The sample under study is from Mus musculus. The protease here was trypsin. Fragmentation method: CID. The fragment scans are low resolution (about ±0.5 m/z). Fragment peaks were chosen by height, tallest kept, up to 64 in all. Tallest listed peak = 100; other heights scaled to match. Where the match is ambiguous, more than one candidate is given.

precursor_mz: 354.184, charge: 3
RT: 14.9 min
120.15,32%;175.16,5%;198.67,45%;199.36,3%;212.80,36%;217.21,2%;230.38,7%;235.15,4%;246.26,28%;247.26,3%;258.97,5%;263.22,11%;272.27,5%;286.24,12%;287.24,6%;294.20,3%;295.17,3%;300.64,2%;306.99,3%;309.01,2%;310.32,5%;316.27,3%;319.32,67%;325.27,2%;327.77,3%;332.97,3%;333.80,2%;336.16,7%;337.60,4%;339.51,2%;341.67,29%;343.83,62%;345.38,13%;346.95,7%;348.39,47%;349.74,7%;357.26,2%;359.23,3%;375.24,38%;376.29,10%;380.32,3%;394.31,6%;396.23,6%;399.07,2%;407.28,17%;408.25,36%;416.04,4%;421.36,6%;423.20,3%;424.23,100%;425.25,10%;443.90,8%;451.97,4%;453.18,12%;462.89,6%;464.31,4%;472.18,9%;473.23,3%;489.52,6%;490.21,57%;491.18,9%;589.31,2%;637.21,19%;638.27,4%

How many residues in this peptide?
The peptide is 7 residues long.

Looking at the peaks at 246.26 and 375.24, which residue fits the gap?
The separation is 128.98, consistent with glutamate (E) at residue mass 129.04.

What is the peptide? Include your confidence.
[TMT6plex]-GHFDEAR - 99%

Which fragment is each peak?
175.16 -> y1 | 246.26 -> y2 | 375.24 -> y3 | 490.21 -> y4 | 637.21 -> y5 | 319.32 -> y5^2 | 424.23 -> b2 | 212.80 -> b2^2 | 286.24 -> b3^2 | 343.83 -> b4^2 | 408.25 -> b5^2 | 443.90 -> b6^2 | 472.18 -> y4-H2O | 396.23 -> a2 | 348.39 -> parent-H2O^3 | 120.15 -> imm. F | 376.29 -> y3 iso1 | 425.25 -> b2 iso1 | 473.23 -> y4-H2O iso1 | 491.18 -> y4 iso1 | 638.27 -> y5 iso1

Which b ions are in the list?
b2, b3, b4, b5 and b6.

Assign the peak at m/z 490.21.
The ion y4 gives the peak at m/z 490.21; it corresponds to the last 4 residues (DEAR), charge 1+.

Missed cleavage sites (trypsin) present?
Zero missed sites.

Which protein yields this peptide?
Tetratricopeptide repeat protein 7B (Ttc7b, E9Q6P5), residues 744 to 750.